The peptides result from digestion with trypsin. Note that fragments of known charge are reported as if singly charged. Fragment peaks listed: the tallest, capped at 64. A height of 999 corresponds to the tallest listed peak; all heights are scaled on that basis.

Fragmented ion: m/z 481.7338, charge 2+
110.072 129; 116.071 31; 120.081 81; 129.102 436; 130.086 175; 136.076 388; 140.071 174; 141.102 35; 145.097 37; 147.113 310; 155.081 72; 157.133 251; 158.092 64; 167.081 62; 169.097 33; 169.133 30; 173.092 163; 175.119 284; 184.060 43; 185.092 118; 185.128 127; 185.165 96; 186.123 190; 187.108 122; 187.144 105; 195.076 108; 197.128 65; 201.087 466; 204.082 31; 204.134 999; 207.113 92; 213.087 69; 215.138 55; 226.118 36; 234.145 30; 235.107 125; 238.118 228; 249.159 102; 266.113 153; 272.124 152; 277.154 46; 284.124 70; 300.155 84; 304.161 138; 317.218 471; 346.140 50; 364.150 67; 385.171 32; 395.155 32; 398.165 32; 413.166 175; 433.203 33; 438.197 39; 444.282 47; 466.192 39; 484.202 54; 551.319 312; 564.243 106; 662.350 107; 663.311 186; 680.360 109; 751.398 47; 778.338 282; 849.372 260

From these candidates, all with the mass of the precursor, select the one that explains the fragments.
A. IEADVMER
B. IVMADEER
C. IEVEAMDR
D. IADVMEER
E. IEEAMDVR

Candidate D.

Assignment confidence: confident, 99%
Identified fragments: 175.12: y1+ | 778.34: y6+ | 849.37: y7+ | 157.13: a2+ | 663.31: y5+ | 304.16: y2+ | 185.13: b2+ | 564.24: y4+ | 300.16: b3+ | 158.09: y1-NH3+ | 433.20: y3+